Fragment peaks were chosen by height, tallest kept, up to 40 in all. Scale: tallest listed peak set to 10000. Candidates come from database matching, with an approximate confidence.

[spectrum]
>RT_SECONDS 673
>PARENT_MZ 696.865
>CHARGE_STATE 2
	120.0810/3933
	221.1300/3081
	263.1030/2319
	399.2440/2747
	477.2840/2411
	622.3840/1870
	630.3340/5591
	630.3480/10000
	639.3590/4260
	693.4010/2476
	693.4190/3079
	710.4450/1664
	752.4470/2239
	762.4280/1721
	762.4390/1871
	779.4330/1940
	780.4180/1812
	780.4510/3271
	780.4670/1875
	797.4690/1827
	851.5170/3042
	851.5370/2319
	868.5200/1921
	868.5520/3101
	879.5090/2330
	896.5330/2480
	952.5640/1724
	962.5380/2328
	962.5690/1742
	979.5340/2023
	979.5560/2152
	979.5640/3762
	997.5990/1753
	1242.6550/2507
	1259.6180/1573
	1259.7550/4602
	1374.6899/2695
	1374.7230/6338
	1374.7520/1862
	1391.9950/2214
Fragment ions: 710.4450: b_7; 797.4690: b_8 +S; 399.2440: b_8++; 896.5330: b_9 +V; 997.5990: b_10 +T; 630.3480: b_12++ +FD; 622.3840: b_6-NH3; 693.4190: b_7-NH3; 780.4510: b_8-NH3; 879.5090: b_9-NH3; 979.5640: b_10-H2O; 1242.6550: b_12-NH3; 868.5520: a_9; 120.0810: F immonium
Candidates, best first:
  RVRGAVASVTFDD	strong
Chemical formula: C59H97N19O20; Calculated mass: 1391.7157 Da; Intensity explained: 39%; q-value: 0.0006; Protein match: Major vault protein (MVP, Q14764); Position in protein: 578-590; Taxon: Homo sapiens; Precursor neutral mass: 1391.715 Da

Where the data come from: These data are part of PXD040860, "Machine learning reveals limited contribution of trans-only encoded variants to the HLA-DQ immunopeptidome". Taxon: Homo sapiens. Experimental condition: run type: fraction series; strain: IHW09090; material: HLA-homozygous B lymphoblastoid cells; medium: RPMI with 15% fetal bovine serum and sodium pyruvate; extract: HLA-DQ-bound peptides (SPVL3 antibody affinity eluate); fraction: RP-HPLC fraction 19. The peptides went into the measurement without being digested by a protease. Which instrument? TripleTOF 5600.